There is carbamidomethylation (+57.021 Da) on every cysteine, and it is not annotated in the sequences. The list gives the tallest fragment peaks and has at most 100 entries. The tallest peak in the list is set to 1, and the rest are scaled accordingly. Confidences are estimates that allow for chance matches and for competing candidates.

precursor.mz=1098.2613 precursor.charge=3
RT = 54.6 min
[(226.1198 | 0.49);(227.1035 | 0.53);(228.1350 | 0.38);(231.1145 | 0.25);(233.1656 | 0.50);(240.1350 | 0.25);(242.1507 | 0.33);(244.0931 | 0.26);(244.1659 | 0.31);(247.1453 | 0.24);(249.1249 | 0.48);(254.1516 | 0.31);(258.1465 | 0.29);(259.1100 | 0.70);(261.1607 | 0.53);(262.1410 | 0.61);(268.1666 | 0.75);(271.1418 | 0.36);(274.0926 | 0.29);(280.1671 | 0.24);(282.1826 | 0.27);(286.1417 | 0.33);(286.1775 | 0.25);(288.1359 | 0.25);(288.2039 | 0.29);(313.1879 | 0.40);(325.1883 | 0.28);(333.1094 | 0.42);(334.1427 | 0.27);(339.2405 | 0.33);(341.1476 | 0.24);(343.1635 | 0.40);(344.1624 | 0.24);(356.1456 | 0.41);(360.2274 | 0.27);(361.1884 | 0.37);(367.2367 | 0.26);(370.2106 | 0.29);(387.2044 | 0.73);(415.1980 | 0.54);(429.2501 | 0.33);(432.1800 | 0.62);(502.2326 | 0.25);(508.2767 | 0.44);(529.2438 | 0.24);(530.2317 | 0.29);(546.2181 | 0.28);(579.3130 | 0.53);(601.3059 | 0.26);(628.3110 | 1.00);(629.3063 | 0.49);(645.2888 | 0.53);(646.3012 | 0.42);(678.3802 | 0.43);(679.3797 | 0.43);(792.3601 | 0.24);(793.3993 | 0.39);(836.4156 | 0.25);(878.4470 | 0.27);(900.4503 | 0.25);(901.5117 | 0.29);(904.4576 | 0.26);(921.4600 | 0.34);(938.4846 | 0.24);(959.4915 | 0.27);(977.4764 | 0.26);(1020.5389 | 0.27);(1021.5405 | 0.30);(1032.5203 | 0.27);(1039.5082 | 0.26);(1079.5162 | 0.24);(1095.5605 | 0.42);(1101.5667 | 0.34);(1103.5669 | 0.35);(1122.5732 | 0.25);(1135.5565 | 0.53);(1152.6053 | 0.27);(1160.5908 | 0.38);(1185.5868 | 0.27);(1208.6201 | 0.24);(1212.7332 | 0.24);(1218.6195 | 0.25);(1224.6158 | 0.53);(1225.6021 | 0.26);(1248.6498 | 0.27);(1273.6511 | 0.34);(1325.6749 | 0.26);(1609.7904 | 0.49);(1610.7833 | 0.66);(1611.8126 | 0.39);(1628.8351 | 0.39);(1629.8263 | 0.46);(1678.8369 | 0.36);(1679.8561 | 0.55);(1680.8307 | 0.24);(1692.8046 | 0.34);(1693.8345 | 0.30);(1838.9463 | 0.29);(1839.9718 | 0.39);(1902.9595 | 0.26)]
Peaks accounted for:
262.1410: y2
508.2767: y4
579.3130: y5
678.3802: y6
921.4600: y8
1020.5389: y9
1224.6158: y11
1692.8046: y15
1902.9595: y17
334.1427: b3
793.3993: b7
904.4576: y8-NH3
1160.5908: y11-CH4SO
259.1100: b2-H2O
415.1980: b4-H2O
529.2438: b5-H2O
530.2317: b5-NH3
628.3110: b6-H2O
249.1249: a2
240.1350: int. SVA-H2O
258.1465: int. SVA
268.1666: int. VSV-H2O
271.1418: int. GVN
286.1417: int. DVA
286.1775: int. VSV
313.1879: int. VNV
339.2405: int. KPI
343.1635: int. VQD
356.1456: int. PEE
360.2274: int. VFI
361.1884: int. NVF
370.2106: int. GVNV
1021.5405: y9 M+1
Assignment: EFGVNVFIVSVAKPIPEELGM[+15.9949]VQDVAFVDK (prob. 90%)
Modified residues: oxidation on M21; Elemental formula: C152H238N34O45S; Precursor mass error: +15.8 ppm; Bonds covered: 11 of 29; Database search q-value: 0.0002; Neutral mass: 3291.762 Da

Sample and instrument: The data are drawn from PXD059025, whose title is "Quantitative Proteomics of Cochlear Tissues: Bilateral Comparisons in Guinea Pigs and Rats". Organisms in this study: Rattus norvegicus and Cavia porcellus. Conditions of this sample: run type: fraction series; material: cochlea (whole tissue); health: healthy; extract: SDS-PAGE in-gel trypsin digest; fraction: gel slice 4. Proteins were subjected to digestion with trypsin. Instrument: Q Exactive; fragmentation: HCD.